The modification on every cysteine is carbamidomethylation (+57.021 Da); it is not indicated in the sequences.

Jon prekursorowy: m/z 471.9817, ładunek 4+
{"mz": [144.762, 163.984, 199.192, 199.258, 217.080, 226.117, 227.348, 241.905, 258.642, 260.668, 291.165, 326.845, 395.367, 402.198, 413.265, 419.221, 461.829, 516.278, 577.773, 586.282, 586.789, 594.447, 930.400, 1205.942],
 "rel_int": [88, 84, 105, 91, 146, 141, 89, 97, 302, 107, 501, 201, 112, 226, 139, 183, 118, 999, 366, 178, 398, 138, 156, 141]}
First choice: IKSESTNHEQQSPQSGK
Reliability: 90%
Competing matches: -
Matched intensity: 60%
Bond coverage: 4 of 16
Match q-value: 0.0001
Protein match: Ubiquitin carboxyl-terminal hydrolase 8 (USP8, P40818)
Organism: Homo sapiens
Order not shown by the fragments: I1-Q10, Q11-S12, S15-K17
Identified fragments: y3 +SGK 291.165, y4 +Q 419.221, y5 +P 516.278, y5^2 258.642, b10^2 577.773, y4-17 402.198, y6-17 586.282, int(SE) 217.080, int(PQ) 226.117

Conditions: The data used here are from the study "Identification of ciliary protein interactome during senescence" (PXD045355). The biological source of the sample is Homo sapiens. Experimental condition: strain: RPTEC/TERT1; material: renal proximal tubular epithelial cells; genotype: APEX2 only; extract: streptavidin enrichment of biotinylated proteins. Cleaved with trypsin. Instrument: Q Exactive.